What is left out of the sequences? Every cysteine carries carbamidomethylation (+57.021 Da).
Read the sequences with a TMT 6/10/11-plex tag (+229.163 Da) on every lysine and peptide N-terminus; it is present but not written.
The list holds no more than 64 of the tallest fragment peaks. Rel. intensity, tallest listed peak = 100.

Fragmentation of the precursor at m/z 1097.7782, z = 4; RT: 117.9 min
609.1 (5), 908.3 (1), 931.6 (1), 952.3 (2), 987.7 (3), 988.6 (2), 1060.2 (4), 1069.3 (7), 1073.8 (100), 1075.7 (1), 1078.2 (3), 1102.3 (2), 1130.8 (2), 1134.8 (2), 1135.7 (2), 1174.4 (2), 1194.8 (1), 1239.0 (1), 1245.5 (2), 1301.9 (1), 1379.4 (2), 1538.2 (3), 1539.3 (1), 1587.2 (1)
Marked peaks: 609.1: y8++ | 1134.8: y25+++ | 987.7: b7 | 952.3: b13++ | 1060.2: b15++ +TD | 1102.3: y25-H3PO4+++ | 1538.2: b24-H3PO4++ | 988.6: b7 iso1
ID: TSELIVDGQEEKDTDVEEGS(ph)EVEDERPAWNSK
Confidence: 0.75
Observed mass: 4387.084 Da

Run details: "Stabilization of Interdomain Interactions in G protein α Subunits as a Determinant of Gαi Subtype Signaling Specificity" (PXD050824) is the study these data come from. Origin (species): Homo sapiens. Proteins were cut into peptides with trypsin. Mass spectrometer: Orbitrap Fusion. Fragmentation method: CID. Low-resolution MS/MS; allow 0.5 m/z on fragment masses.